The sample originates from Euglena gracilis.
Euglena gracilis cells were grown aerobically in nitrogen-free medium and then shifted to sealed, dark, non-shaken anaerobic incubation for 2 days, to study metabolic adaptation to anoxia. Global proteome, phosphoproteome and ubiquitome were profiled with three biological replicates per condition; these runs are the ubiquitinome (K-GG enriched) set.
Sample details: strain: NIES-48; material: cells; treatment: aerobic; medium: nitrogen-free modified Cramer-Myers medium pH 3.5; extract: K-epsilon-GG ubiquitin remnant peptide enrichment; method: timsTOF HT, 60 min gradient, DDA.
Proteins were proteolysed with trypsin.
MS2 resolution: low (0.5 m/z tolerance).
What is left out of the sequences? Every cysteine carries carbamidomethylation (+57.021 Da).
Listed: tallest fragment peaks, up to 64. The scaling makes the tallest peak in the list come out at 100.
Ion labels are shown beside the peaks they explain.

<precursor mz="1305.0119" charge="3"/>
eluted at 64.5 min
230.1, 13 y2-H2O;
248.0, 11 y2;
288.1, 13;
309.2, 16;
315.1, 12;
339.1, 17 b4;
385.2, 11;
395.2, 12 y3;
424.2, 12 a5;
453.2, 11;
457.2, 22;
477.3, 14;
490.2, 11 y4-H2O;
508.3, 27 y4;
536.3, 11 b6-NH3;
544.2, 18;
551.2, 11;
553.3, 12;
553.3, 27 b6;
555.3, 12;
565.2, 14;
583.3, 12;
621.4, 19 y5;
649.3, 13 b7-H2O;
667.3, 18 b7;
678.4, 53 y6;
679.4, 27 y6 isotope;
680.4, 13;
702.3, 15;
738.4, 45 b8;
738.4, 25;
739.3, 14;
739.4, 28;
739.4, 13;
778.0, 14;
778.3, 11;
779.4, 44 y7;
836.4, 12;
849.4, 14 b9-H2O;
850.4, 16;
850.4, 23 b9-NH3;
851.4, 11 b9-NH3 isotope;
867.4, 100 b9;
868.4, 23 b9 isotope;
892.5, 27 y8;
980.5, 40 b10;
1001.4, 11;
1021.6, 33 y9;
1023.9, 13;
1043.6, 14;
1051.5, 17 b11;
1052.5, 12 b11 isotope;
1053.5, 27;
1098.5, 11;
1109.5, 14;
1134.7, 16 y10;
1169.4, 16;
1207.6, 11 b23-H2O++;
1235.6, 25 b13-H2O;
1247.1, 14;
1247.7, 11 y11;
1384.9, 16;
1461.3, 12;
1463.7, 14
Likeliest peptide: [-17.0265]-QLGGLTNAELATTFTSWNETELASFLIEITGIIFTK
Match confidence: fairly high
Theoretical neutral mass: 3912.0085 Da
Precursor error: +1.4 ppm
Matched intensity: 59%
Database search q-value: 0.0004
Neutral mass: 3912.014 Da
Residues whose order the peaks leave open: Q1-G4, L5-T6, T12-F25, T35-K36